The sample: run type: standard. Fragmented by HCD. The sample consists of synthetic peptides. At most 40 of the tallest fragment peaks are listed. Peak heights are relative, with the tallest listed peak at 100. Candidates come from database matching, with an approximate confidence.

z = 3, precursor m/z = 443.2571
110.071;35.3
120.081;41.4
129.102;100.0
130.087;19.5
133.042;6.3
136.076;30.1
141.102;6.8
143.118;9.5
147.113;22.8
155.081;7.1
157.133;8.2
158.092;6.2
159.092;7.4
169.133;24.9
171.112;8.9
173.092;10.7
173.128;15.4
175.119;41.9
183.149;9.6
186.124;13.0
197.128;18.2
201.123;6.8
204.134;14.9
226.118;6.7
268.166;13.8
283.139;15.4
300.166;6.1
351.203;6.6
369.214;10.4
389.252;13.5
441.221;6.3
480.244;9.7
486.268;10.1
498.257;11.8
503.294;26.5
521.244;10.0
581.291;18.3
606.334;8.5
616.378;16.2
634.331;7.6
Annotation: 147.113 (y1), 204.134 (y2), 389.252 (y4), 503.294 (y5), 616.378 (y6), 197.128 (b2), 268.166 (b3), 369.214 (b4), 498.257 (b5), 129.102 (y1-H2O), 130.087 (y1-NH3), 186.124 (y2-H2O), 486.268 (y5-NH3), 351.203 (b4-H2O), 480.244 (b5-H2O), 581.291 (b6-H2O), 169.133 (a2), 300.166 (int NGK)
First choice: PVATETLINGKGK
How sure: secure
Could also be: none found
PTMs: none
Formula: C58H102N16O19
Calculated monoisotopic mass: 1326.7507 Da
Precursor error: -0.9 ppm
Share of listed intensity explained: 54%
Backbone bonds with an ion: 9 of 12
Precursor neutral mass: 1326.749 Da
Residues the ladder does not order: P1-V2, T6-L7, G10-K11